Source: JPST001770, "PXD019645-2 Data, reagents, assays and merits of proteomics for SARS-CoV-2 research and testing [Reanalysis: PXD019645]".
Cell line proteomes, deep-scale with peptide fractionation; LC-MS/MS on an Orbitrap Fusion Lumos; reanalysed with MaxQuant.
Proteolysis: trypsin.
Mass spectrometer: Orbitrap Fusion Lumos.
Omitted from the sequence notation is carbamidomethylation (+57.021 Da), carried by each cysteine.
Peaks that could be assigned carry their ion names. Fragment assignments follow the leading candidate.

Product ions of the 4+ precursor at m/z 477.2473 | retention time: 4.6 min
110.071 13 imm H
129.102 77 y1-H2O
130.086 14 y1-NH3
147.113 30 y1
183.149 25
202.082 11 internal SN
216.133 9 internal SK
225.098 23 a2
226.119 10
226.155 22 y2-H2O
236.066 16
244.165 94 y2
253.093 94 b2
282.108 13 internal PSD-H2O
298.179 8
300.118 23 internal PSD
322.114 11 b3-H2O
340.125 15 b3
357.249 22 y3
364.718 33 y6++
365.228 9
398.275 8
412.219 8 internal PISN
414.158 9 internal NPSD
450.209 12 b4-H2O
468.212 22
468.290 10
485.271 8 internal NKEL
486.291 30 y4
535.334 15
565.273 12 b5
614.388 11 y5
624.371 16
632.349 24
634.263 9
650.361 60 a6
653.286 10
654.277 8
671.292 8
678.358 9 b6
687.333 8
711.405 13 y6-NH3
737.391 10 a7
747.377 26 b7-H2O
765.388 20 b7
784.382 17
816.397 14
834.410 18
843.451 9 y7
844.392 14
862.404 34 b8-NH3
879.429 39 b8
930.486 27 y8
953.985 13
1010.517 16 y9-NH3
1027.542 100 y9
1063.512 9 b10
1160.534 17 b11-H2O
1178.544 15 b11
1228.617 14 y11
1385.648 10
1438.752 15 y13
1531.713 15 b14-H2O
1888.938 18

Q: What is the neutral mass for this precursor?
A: 1904.960 Da, i.e. (m/z − 1.00728) × 4.

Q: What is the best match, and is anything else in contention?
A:
  DHSKPISNPSDNKELPK | secure, 99%